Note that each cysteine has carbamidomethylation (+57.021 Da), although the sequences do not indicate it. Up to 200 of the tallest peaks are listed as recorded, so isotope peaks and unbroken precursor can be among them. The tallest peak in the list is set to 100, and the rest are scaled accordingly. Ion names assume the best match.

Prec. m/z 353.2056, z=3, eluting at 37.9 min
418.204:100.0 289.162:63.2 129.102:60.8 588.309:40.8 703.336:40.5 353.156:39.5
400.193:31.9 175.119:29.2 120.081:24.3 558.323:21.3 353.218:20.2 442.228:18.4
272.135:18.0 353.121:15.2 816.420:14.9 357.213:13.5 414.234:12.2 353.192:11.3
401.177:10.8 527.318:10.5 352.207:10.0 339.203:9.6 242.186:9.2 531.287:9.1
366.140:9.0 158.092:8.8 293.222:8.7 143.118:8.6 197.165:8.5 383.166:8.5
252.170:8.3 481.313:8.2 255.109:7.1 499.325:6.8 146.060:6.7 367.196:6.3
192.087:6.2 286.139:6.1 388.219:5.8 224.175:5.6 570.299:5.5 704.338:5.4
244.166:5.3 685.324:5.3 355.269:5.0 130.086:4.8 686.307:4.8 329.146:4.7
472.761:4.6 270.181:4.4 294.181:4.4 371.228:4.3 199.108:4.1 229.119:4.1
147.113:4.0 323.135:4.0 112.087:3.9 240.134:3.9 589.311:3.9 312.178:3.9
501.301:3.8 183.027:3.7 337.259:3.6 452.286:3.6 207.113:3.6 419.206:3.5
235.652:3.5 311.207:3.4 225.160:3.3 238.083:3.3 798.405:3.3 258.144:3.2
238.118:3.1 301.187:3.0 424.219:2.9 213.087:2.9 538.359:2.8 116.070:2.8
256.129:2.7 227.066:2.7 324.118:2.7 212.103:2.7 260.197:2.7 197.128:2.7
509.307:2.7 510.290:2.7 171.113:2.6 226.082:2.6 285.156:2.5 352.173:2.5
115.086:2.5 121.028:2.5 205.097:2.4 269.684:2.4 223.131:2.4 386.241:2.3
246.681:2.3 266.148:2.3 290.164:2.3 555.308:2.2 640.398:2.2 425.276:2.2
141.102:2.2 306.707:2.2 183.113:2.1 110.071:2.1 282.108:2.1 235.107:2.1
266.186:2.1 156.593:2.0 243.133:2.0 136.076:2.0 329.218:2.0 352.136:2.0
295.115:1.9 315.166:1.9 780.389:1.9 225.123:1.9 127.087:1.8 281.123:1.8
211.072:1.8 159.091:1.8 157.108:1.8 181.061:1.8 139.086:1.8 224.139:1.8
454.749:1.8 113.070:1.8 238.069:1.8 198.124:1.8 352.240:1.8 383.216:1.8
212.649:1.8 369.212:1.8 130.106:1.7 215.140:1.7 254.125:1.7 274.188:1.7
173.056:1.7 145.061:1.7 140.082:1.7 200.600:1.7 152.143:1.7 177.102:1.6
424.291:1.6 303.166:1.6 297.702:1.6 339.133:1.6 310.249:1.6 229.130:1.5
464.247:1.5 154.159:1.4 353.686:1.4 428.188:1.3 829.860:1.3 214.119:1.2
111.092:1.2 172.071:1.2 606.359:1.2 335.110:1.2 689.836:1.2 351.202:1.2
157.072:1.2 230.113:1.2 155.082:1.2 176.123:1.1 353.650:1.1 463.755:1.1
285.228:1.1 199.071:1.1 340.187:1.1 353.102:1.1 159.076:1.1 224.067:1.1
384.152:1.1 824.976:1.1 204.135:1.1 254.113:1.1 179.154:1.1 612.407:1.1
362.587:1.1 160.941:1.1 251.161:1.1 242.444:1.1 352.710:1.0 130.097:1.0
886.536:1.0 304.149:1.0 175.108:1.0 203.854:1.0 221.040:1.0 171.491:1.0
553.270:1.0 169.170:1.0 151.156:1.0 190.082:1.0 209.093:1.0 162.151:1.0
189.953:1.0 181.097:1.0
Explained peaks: 175.12 (y1), 289.16 (y2), 418.20 (y3), 531.29 (y4), 266.15 (y4 2+), 588.31 (y5), 703.34 (y6), 816.42 (y7), 472.76 (y8 2+), 242.19 (b2), 355.27 (b3), 235.65 (b4 2+), 527.32 (b5), 640.40 (b6), 157.11 (y1-H2O), 158.09 (y1-NH3), 272.14 (y2-NH3), 400.19 (y3-H2O), 401.18 (y3-NH3), 200.60 (y3-H2O 2+), 570.30 (y5-H2O), 685.32 (y6-H2O), 686.31 (y6-NH3), 798.41 (y7-H2O), 463.76 (y8-H2O 2+), 464.25 (y8-NH3 2+), 224.18 (b2-H2O), 225.16 (b2-NH3), 337.26 (b3-H2O), 452.29 (b4-H2O), 509.31 (b5-H2O), 510.29 (b5-NH3), 499.33 (a5), 612.41 (a6), 143.12 (int(GL-CO)), 145.06 (int(N[Deamidated]G-CO)), 171.11 (int(GL)), 173.06 (int(N[Deamidated]G)), 215.14 (int(LE-CO)), 225.12 (int(LE-H2O)), 229.12 (int(LN[Deamidated])), 243.13 (int(LE)), 286.14 (int(LN[Deamidated]G)), 357.21 (int(KLN[Deamidated])), 414.23 (int(KLN[Deamidated]G)), 112.09 (imm R-NH3), 176.12 (y1 M+1), 290.16 (y2 M+1), 419.21 (y3 M+1), 589.31 (y5 M+1), 704.34 (y6 M+1)
Peptide call: IKLN[Deamidated]GLENR
Reliability: 0.99
Formula: C45H80N14O15; Calculated mass: 1056.5928 Da; Intensity explained: 48%; From protein: Filamin-B (FLNB, O75369); Residues: 947-955

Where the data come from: Species: Homo sapiens. The sample: clinical group: histologically normal; time: adult; material: spinal cord; extract: SDS-PAGE gel protein fractionation; method: gel fractionation, LTQ Orbitrap Elite; fraction: 03. Digested with trypsin. Fragmentation mode: HCD.